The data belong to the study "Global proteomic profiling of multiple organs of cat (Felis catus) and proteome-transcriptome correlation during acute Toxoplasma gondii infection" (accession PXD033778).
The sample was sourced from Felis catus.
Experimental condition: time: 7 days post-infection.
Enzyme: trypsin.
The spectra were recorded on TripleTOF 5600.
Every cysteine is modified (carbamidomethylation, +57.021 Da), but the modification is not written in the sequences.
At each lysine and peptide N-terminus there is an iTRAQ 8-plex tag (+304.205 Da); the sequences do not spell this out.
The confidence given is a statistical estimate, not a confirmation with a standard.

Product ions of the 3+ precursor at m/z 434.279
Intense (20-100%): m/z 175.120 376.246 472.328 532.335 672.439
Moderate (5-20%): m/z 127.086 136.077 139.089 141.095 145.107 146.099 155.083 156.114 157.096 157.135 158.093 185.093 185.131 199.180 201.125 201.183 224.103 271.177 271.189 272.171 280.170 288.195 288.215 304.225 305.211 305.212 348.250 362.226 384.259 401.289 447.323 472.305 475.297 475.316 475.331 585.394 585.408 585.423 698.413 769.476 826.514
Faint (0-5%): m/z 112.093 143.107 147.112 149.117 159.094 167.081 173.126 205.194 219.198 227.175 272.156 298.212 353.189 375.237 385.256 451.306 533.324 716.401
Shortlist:
  AVGPSLALLR [high, 99%]
Modifications: only the fixed ones
Molecular formula: C52[13C]7H105N16[15N]O15
Explained intensity: 62%
Protein: Protein FAM151A (FAM151A, A0ABI7YS76)
Residues: 153-162
Organism: Felis catus
Neutral mass: 1299.815 Da
Residues whose order the peaks leave open: none
Fragment assignments: 175.120 y1, 401.289 y3, 472.328 y4, 585.408 y5, 672.439 y6, 385.256 y7²⁺, 826.514 y8, 376.246 b1, 475.316 b2, 532.335 b3, 158.093 y1-NH3, 271.177 y2-NH3, 384.259 y3-NH3, 698.413 b5-H2O, 348.250 a1, 447.323 a2, 127.086 int. GP-CO, 155.083 int. GP, 157.096 int. VG, 167.081 int. PS-H2O, 185.093 int. PS, 199.180 int. LL-CO, 201.125 int. SL, 227.175 int. LL, 298.212 int. LAL, 305.212 cleaved tag